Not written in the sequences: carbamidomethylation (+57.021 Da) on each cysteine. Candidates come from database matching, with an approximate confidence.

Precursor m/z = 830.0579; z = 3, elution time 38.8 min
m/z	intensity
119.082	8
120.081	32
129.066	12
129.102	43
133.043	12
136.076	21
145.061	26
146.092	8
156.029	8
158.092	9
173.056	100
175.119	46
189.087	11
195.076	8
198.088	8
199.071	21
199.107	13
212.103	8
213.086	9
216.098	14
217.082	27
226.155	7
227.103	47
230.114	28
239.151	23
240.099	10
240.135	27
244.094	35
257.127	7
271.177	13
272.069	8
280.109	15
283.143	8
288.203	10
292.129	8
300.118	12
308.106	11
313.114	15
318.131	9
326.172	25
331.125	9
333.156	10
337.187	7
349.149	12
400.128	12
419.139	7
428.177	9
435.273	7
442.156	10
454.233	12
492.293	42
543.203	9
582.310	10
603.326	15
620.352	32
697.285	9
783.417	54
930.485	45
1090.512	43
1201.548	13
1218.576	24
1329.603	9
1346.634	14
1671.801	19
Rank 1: DGASETQKPEVQQCFYQGFIR
Confidence: 99%
Other contenders: none close
Modified residues: only the fixed ones | Formula: C108H162N30O36S | Calculated mass: 2487.1489 Da | Explained intensity: 81% | Cleavages seen: 14 of 20 | Neutral mass: 2487.152 Da
Fragment assignments:
- y1 +R, 175.119
- y2 +I, 288.203
- y3 +F, 435.273
- y4 +G, 492.293
- y5 +Q, 620.352
- y6 +Y, 783.417
- y7 +F, 930.485
- y8 +C, 1090.512
- y9 +Q, 1218.576
- y10 +Q, 1346.634
- y13 +PEV, 1671.801
- b2 +DG, 173.056
- b3 +A, 244.094
- b4 +S, 331.125
- y1-NH3, 158.092
- y2-NH3, 271.177
- y5-NH3, 603.326
- y9-NH3, 1201.548
- y10-NH3, 1329.603
- b4-H2O, 313.114
- b5-H2O, 442.156
- b6-H2O, 543.203
- a2, 145.061
- a3, 216.098
- int GA, 129.066
- int SE-CO, 189.087
- int SE-H2O, 199.071
- int PE-CO, 199.107
- int TQ-H2O, 212.103
- int SE, 217.082
- int KP, 226.155
- int PE, 227.103
- int TQ, 230.114
- int QQ, 257.127
- int CF-CO, 280.109
- int YQ, 292.129
- int SET-H2O, 300.118
- int CF, 308.106
- int SET, 318.131
- int PEV, 326.172
- int QGF, 333.156
- int YQG, 349.149
- int PEVQ, 454.233
- imm. F, 120.081
- imm. C(cam), 133.043
- imm. Y, 136.076

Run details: Conditions of this sample: run type: standard. Spectra were acquired by HCD fragmentation. No biological sample was used; the peptides were synthesised.